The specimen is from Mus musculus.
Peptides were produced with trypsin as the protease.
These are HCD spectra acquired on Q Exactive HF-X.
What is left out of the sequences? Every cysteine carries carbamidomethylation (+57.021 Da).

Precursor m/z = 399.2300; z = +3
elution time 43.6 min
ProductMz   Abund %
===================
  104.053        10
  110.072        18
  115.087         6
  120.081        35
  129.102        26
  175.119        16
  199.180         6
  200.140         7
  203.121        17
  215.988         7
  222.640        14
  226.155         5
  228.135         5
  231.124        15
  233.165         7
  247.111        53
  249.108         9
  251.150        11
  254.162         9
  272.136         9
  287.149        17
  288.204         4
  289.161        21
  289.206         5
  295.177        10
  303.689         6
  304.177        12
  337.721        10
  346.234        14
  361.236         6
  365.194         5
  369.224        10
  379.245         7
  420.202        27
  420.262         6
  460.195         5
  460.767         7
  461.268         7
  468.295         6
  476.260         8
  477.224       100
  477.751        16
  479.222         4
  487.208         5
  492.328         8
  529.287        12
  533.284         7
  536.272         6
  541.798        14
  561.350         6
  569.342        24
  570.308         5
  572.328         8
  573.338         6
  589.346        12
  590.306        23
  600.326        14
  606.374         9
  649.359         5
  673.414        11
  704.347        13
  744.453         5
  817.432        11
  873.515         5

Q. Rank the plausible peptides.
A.
#1 LKHLNLGMNR (99%)

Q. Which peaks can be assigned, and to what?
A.
| m/z | ion |
|---|---|
| 104.053 | M immonium |
| 110.072 | H immonium |
| 175.119 | y_1 |
| 200.140 | internal LN-28 |
| 228.135 | internal LN |
| 251.150 | internal HL |
| 272.136 | y_2-17 |
| 289.161 | y_2 |
| 295.177 | b_5-17(2+) |
| 303.689 | b_5(2+) |
| 361.236 | b_3-18 |
| 365.194 | internal HLN |
| 379.245 | b_3 |
| 420.202 | y_3 |
| 460.195 | y_4-17 |
| 477.224 | y_4 |
| 477.751 | y_8(2+) |
| 492.328 | b_4 |
| 533.284 | y_9-17(2+) |
| 541.798 | y_9(2+) |
| 589.346 | b_5-17 |
| 590.306 | y_5 |
| 606.374 | b_5 |
| 704.347 | y_6 |
| 817.432 | y_7 |